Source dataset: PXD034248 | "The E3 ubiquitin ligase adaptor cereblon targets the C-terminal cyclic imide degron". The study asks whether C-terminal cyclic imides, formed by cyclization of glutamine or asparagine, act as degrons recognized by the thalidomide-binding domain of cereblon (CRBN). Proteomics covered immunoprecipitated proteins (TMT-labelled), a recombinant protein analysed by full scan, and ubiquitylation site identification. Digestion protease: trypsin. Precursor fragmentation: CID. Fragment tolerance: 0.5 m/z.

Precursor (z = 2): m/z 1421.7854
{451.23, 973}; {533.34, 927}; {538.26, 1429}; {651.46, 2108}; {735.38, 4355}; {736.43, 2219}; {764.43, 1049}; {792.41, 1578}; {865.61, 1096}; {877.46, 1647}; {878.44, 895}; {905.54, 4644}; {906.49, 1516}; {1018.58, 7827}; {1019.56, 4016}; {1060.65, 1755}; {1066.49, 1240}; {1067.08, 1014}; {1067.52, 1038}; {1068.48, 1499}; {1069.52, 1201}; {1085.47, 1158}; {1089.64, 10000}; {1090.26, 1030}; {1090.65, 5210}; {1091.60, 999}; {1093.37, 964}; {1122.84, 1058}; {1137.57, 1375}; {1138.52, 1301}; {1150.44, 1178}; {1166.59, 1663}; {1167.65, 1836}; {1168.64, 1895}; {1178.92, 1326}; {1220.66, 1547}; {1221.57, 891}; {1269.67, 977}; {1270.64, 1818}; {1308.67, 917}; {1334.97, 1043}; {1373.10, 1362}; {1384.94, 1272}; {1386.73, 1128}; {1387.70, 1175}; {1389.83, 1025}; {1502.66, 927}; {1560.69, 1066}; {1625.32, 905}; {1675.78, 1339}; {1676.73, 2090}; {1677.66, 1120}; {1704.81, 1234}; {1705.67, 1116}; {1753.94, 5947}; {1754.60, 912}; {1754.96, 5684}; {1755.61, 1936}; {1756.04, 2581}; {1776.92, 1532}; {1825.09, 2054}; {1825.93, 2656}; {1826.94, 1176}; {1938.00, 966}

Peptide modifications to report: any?
Yes. Modification entry: a TMTpro tag on the N-terminus and a TMTpro tag on K21.

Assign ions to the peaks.
y1+ 451.23; y2+ 538.26; y3+ 651.46; y5+ 865.61; y13+ 1753.94; y14+ 1825.09; y15+ 1938.00; b2+ 533.34; b4+ 735.38; b5+ 792.41; b6+ 905.54; b7+ 1018.58; b8+ 1089.64; b9-H2O+ 1168.64; a5+ or y4+ 764.43; a6+ or y13++ 877.46; b4+ isotope 736.43; b6+ isotope 906.49; b7+ isotope 1019.56; y14+ isotope 1825.93

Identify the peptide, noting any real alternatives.
- [TMTpro]-EVSDGIIAPGYEEEALTILSK[TMTpro] (0.99)

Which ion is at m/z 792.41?
m/z 792.41 is labelled b5+, which refers to the first 5 residues (EVSDG), charge 1+.

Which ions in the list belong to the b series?
b2, b4, b5, b6, b7 and b8.

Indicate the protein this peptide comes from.
Bifunctional purine biosynthesis protein ATIC (ATIC, P31939), residues 336 to 356.

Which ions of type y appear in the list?
y1, y2, y3, y5, y13, y14 and y15.